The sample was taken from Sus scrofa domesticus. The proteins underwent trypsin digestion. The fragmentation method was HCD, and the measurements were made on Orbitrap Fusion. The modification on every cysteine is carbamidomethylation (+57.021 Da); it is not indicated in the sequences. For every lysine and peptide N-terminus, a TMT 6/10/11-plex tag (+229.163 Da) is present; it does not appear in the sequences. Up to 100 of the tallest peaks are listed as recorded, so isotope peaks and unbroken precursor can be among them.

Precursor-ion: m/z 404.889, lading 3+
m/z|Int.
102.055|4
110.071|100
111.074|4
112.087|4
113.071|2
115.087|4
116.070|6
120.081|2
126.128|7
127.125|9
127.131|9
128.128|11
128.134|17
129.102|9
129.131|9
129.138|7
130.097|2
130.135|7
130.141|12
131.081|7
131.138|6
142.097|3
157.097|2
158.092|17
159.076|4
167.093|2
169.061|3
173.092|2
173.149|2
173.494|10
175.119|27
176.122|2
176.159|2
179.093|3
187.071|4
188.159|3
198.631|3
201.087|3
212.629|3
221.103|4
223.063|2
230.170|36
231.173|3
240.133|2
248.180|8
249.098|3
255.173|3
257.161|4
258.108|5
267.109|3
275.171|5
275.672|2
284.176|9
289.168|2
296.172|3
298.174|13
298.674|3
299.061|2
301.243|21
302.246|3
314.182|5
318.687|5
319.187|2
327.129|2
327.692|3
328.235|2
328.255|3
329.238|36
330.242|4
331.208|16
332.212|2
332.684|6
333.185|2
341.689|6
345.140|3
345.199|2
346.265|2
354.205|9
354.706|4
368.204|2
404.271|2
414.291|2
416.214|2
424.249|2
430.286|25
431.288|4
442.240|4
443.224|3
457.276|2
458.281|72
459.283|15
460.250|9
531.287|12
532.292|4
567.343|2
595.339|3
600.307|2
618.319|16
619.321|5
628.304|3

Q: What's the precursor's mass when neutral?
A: 1211.645 Da = 3 × (m/z − 1.00728).

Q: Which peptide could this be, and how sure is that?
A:
- VEHSAEGVR | 99%

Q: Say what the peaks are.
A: 110.071 is Imm-H; 458.281 is b2; 230.170 is whole tag; 329.238 is b1; 175.119 is y1; 430.286 is a2; 301.243 is a1; 128.134 is tag reporter; 158.092 is y1-NH3; 618.319 is y6; 331.208 is y3; 459.283 is b2 M+1; 298.174 is b3 2+; 130.141 is tag reporter; 531.287 is y5; 128.128 is tag reporter; 129.102 is internal GV-CO; 460.250 is y4; 127.131 is tag reporter; 129.131 is tag reporter; 127.125 is tag reporter; 126.128 is tag reporter; 131.081 is internal SA-CO; 129.138 is tag reporter; 130.135 is tag reporter; 332.684 is b4-H2O 2+; 131.138 is tag reporter; 341.689 is b4 2+; 314.182 is y3-NH3; 619.321 is y6 M+1; 258.108 is internal AEG; 102.055 is Imm-E; 431.288 is a2 M+1; 257.161 is y2-NH3; 330.242 is b1 M+1; 111.074 is Imm-H M+1; 159.076 is internal SA; 187.071 is internal EG; 112.087 is Imm-R-NH3; 442.240 is y4-H2O; 532.292 is y5 M+1; 595.339 is b3; 231.173 is whole tag M+1; 298.674 is b3 2+ M+1; 302.246 is a1 M+1; 267.109 is internal EH; 249.098 is internal EH-H2O; 345.140 is internal SAEG; 169.061 is internal EG-H2O; 443.224 is y4-NH3; 201.087 is internal AE; 289.168 is b3-H2O 2+; 332.212 is y3 M+1; 173.092 is internal AE-CO; 157.097 is internal GV; 333.185 is b4-H2O 2+ M+1; 567.343 is a3; 600.307 is y6-H2O; 368.204 is b5-H2O 2+; 176.122 is y1 M+1

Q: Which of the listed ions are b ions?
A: b1, b2, b3 and b4.

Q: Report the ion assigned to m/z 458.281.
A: At m/z 458.281 the ion is b2, which denotes the first 2 residues (VE), charge 1+.

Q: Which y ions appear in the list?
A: y1, y3, y4, y5 and y6.